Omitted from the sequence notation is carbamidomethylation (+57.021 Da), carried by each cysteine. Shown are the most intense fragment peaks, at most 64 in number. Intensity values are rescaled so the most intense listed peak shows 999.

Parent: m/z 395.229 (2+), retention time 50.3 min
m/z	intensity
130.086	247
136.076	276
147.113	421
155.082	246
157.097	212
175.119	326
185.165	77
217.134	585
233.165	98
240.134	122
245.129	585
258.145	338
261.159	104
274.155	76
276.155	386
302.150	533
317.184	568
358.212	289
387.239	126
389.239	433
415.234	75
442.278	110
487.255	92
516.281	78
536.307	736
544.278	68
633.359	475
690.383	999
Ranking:
1. VGPFLEK	99%
PTMs: none
Chemical formula: C38H60N8O10
Calculated mass: 788.4432 Da
Bonds covered: 6 of 6
Organism: Cajanus cajan
Stretches of unproven order: none
Assignments: 147.113 y1, 276.155 y2, 389.239 y3, 536.307 y4, 633.359 y5, 317.184 y5 2+, 690.383 y6, 157.097 b2, 130.086 y1-NH3, 258.145 y2-H2O, 155.082 int. GP, 217.134 int. PF-CO, 233.165 int. FL-CO, 245.129 int. PF, 261.159 int. FL, 302.150 int. GPF, 358.212 int. PFL, 415.234 int. GPFL, 487.255 int. PFLE

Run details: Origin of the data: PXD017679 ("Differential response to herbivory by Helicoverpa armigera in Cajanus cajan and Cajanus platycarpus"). The specimen is from Cajanus cajan. The sample: material: leaf. enzyme=trypsin. Instrument of acquisition: Q Exactive HF.